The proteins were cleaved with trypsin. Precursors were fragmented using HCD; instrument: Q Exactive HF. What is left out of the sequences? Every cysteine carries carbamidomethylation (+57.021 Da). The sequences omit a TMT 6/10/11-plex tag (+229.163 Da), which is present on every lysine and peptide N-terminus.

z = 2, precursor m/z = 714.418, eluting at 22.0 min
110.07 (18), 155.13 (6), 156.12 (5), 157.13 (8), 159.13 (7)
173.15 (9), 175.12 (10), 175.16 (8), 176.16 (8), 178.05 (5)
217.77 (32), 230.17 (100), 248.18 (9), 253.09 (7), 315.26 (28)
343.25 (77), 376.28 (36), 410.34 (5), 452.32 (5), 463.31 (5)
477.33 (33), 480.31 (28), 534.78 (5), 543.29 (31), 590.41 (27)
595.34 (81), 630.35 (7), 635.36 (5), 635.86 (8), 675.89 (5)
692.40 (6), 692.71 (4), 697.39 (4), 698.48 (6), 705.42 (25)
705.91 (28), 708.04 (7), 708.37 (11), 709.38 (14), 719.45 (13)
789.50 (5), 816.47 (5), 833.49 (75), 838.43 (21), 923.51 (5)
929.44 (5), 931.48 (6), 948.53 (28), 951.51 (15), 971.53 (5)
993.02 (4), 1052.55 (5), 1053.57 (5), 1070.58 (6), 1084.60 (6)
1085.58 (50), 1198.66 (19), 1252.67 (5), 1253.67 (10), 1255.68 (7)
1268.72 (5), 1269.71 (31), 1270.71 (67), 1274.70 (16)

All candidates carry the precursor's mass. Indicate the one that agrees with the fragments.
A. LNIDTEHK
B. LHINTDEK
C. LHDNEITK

Answer: C
Matches among the b and y ions: 6 for A, 8 for B and 15 for C.

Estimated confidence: 99%
Peaks accounted for:
ion	m/z
H immonium	110.07
tag ion	230.17
int. HD	253.09
a1	315.26
b1	343.25
y1	376.28
a2	452.32
y2	477.33
b2	480.31
y7-NH3++	534.78
y7++	543.29
y3	590.41
b3	595.34
precursor-H2O++	705.42
precursor-NH3++	705.91
b4	709.38
y4	719.45
y5-NH3	816.47
y5	833.49
b5	838.43
y6	948.53
b6	951.51
b7	1052.55
y7	1085.58